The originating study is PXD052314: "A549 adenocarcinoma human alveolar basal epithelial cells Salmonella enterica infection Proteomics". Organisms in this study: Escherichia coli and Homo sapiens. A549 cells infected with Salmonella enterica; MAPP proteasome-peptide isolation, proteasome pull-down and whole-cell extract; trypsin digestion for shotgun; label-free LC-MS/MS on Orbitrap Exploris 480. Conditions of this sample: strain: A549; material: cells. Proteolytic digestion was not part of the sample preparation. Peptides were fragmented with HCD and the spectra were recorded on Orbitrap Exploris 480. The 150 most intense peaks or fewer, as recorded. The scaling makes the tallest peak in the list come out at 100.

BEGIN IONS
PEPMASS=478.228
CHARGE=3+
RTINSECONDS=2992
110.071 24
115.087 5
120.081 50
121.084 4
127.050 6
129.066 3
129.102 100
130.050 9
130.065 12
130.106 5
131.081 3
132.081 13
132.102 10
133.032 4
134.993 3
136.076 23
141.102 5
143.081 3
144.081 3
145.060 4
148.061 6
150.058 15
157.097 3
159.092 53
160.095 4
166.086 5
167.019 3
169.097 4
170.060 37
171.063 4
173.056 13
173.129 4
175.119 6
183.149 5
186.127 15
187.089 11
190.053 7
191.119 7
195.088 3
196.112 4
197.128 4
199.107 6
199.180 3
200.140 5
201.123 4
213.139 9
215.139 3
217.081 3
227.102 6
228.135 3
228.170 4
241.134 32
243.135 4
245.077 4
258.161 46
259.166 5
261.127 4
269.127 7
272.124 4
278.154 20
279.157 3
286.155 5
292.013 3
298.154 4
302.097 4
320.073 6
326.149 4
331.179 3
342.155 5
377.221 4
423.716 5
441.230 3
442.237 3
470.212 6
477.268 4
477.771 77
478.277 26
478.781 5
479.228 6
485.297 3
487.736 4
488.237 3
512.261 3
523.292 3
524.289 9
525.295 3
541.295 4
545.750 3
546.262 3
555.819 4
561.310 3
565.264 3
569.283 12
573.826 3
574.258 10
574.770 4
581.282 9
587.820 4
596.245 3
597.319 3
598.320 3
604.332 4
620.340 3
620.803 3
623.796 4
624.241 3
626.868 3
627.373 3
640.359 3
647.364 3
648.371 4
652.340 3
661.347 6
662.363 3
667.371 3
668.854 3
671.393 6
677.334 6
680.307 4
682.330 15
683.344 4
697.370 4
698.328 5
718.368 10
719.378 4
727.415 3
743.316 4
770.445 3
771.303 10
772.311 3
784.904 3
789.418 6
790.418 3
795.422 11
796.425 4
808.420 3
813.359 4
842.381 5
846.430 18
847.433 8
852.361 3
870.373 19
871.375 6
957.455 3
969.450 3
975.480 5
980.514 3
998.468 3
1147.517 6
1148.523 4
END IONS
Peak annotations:
110.071 → imm H
120.081 → imm F
121.084 → imm F M+1
150.058 → y1
159.092 → imm W
160.095 → imm W M+1
258.161 → a2
259.166 → a2 M+1
261.127 → y2-NH3
272.124 → int VGD
278.154 → y2
279.157 → y2 M+1
286.155 → b2
302.097 → int GDE
331.179 → y5++
342.155 → int GHF
377.221 → y3
423.716 → y8++
524.289 → y4
525.295 → y4 M+1
545.750 → y10++
565.264 → y11-H2O++
574.258 → y11++
623.796 → y12++
661.347 → y5
718.368 → y6
789.418 → y7
790.418 → y7 M+1
846.430 → y8
847.433 → y8 M+1
957.455 → y9-H2O
975.480 → y9
1147.517 → y11
1148.523 → y11 M+1
Hits:
#1 WVGDEGAGHFVKM [secure]
Mods: none
Elemental formula: C65H93N17O18S
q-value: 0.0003
Source protein: 6-phosphogluconate dehydrogenase, decarboxylating (PGD, P52209)
Organism: Homo sapiens
Stretches of unproven order: none